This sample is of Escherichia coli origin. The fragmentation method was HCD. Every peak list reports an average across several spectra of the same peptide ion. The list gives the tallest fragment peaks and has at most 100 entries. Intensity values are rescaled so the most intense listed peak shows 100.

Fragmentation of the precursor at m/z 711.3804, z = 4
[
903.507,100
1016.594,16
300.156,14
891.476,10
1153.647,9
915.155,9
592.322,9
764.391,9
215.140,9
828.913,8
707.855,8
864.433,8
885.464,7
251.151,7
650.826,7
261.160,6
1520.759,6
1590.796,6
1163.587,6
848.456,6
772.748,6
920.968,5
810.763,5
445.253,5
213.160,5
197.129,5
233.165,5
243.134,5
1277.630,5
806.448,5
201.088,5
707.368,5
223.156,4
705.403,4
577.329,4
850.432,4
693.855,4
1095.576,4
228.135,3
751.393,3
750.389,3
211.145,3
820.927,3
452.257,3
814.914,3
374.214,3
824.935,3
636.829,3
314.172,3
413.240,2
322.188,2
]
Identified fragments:
374.21: y(3)+
445.25: y(4)+
592.32: y(5)+
705.40: y(6)+
806.45: y(7)+
903.51: y(8)+
452.26: y(8)++
1016.59: y(9)+
1153.65: y(10)+
577.33: y(10)++
824.94: y(14)++
772.75: y(20)+++
810.76: y(21)+++
848.46: y(22)+++
891.48: y(23)+++
915.16: y(24)+++
300.16: b(3)+
413.24: b(4)+
1095.58: b(10)+
197.13: int. TI-H2O
201.09: int. AE
211.15: int. LP
215.14: int. TI
223.16: int. HL-CO
228.14: int. LN
233.17: int. IF-CO
243.13: int. EL
251.15: int. HL
261.16: int. IF
314.17: int. AEL
322.19: int. AHL
Peptide call: VAELNPDRLSVFNYAHLPTIFAAQR (prob. 99%)
Mods: none; Calculated monoisotopic mass: 2841.4926 Da; Backbone bonds with an ion: 15 of 24; From protein: Oxygen-independent coproporphyrinogen III oxidase (hemN, P32131); Position in protein: 229-253